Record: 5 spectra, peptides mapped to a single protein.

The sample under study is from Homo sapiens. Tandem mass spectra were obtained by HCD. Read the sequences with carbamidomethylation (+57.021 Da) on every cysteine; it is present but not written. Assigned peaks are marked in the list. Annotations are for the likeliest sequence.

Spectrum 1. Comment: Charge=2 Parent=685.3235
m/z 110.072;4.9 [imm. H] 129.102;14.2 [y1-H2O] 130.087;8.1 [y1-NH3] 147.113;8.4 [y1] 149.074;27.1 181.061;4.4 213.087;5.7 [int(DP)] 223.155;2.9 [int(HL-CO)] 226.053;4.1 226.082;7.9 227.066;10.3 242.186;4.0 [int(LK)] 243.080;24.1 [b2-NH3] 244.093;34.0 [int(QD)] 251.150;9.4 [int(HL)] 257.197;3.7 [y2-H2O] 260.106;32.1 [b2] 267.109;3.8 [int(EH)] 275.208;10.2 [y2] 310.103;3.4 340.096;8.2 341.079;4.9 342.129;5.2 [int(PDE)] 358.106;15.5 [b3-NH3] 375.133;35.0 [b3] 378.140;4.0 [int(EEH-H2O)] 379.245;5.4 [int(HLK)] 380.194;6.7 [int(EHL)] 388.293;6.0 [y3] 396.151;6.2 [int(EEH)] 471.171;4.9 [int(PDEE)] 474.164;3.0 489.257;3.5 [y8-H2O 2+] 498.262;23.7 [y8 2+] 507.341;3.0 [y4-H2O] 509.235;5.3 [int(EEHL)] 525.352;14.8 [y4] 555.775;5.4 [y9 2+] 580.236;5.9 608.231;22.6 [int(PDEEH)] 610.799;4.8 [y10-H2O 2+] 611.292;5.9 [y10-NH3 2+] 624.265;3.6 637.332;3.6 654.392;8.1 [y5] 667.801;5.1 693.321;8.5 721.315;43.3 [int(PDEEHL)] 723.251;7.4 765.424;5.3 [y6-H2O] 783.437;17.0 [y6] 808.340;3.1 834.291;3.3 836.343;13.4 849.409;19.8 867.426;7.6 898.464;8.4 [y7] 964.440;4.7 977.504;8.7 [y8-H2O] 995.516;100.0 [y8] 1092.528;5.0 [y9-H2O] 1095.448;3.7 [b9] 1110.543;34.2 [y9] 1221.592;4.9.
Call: MQDPDEEHLKK (99%)

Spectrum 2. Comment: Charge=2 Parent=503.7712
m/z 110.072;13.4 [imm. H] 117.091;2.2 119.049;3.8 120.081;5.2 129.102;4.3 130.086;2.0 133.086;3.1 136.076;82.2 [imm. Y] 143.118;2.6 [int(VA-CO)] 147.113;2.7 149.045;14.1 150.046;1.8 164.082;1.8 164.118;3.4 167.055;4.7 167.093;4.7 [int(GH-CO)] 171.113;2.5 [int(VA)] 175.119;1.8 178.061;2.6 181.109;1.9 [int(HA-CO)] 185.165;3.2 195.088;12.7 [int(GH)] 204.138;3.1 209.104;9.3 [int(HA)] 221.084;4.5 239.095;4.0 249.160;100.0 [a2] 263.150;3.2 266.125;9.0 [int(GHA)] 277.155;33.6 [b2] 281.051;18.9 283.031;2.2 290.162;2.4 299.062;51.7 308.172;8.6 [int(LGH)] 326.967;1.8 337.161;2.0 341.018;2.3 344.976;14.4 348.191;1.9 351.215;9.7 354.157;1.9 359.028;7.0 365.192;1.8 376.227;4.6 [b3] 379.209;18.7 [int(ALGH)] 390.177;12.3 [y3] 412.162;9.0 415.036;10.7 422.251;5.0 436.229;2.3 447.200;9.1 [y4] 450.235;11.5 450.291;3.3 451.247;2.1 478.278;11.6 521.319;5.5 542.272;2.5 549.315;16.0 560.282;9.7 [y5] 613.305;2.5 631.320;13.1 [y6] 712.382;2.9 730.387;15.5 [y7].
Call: YLVALGHAY (99%)

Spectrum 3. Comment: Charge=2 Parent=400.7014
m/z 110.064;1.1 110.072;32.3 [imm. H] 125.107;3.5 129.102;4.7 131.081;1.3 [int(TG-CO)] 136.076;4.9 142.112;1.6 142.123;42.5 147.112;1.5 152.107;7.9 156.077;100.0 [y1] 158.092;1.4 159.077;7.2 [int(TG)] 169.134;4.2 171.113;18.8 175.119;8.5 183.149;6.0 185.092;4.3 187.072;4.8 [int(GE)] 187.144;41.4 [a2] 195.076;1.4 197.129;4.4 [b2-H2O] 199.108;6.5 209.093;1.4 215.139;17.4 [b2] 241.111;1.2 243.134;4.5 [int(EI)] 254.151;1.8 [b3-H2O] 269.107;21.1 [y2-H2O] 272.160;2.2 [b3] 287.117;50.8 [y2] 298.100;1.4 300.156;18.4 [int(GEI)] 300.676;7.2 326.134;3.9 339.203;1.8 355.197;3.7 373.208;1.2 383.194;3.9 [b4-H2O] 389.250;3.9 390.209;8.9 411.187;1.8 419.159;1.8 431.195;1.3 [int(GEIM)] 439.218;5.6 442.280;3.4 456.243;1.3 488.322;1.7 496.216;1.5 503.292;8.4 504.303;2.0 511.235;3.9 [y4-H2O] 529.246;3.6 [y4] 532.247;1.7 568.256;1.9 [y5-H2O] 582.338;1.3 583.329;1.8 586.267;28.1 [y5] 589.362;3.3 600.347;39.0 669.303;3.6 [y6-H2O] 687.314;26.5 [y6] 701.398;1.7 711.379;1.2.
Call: ITGEIMH (98%)
Another precursor seems to contribute: PTPLQSR (2+, m/z 399.73): y1 175.119, b2 199.108, y3 390.209, y4 503.292, y5 600.347, y6 701.398

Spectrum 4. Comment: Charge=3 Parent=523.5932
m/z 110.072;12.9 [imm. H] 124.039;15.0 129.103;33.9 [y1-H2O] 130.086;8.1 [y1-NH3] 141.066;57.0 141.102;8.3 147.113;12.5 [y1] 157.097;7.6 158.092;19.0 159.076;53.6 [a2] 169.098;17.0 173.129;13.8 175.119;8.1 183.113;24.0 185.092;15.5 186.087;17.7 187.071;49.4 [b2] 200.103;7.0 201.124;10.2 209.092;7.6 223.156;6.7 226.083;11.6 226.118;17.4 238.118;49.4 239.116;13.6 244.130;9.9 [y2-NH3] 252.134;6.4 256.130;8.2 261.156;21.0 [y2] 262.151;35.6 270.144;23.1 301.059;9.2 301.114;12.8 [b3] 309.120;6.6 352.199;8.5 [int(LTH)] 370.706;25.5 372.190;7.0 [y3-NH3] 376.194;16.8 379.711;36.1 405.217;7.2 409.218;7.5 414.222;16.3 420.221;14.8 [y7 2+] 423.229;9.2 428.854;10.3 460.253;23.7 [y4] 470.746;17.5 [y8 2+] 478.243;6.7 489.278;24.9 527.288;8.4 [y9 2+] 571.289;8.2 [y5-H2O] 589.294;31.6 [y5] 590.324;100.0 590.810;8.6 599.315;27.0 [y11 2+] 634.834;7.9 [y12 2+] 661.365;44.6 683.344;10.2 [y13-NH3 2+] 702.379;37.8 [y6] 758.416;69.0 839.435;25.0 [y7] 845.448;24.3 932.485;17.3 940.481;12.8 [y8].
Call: GENAGSLTHIEAQNK (99%)

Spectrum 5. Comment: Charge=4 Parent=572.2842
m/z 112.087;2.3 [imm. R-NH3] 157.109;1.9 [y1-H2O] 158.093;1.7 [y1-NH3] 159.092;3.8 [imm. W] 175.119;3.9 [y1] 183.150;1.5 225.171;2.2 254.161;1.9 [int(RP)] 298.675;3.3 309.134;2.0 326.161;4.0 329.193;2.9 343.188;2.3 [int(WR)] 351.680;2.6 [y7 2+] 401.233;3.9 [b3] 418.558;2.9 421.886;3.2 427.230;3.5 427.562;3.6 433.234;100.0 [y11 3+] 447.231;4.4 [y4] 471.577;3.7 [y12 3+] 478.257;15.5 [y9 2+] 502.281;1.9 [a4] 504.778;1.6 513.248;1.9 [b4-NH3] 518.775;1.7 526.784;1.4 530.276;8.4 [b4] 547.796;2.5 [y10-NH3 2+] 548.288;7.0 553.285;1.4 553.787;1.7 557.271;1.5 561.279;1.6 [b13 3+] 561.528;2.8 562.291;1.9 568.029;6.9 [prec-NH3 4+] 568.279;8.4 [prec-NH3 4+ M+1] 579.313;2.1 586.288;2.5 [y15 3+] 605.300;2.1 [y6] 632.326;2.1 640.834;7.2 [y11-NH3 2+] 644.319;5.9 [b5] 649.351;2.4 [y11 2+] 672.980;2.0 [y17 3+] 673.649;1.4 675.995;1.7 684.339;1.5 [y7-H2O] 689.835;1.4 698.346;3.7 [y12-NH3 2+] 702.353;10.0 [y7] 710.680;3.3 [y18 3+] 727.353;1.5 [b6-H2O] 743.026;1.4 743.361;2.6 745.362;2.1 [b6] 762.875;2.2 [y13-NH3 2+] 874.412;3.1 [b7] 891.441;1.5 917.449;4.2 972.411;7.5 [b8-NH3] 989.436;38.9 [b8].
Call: RLMENTEDWRPRPGTGQSR (99%)

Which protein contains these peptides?
PDZ and LIM domain protein 7 (PDLIM7, Q9NR12).

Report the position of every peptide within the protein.
GENAGSLTHIEAQNK (55-69), RLMENTEDWRPRPGTGQSR (147-165), MQDPDEEHLKK (179-189), YLVALGHAY (293-301), ITGEIMH (348-354).

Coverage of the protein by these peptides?
61 of 457 residues (13%).